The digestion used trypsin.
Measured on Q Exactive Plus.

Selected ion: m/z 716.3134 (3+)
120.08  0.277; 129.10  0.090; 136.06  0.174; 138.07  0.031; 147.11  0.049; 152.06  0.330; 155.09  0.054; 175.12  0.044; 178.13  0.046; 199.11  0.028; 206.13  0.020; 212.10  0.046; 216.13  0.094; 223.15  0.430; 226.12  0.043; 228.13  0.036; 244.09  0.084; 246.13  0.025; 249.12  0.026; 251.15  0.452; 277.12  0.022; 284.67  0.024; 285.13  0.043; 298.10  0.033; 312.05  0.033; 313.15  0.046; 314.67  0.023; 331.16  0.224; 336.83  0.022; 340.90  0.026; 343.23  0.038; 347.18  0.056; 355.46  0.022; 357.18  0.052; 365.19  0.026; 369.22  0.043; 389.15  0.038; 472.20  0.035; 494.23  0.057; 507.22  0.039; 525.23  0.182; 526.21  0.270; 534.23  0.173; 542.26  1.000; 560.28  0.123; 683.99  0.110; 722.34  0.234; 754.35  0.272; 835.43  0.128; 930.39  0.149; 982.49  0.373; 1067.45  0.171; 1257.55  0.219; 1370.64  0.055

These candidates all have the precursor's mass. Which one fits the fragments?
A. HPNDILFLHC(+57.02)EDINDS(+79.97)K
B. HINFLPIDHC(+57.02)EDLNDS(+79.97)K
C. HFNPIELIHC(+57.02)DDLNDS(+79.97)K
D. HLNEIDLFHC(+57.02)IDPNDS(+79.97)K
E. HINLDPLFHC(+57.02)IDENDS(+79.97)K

Option D.

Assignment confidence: 99%
Ions assigned:
mz,ion
120.08,immonium F
129.10,y1-H2O
147.11,y1
212.10,internal PN
216.13,y2-H3PO4
223.15,a2
228.13,internal LN
244.09,internal NE
251.15,b2
285.13,internal FH
298.10,internal HC(+57.02)
331.16,y3-H3PO4
347.18,b3-H2O
357.18,internal LNE
365.19,b3
389.15,internal C(+57.02)ID
472.20,internal NEID
494.23,b4
526.21,internal HC(+57.02)ID
534.23,y9-H3PO4^2+
542.26,y5-H3PO4
560.28,b9^2+
722.34,b6
754.35,b12^2+
835.43,b7
930.39,y8-H3PO4
982.49,b8
1067.45,y9-H3PO4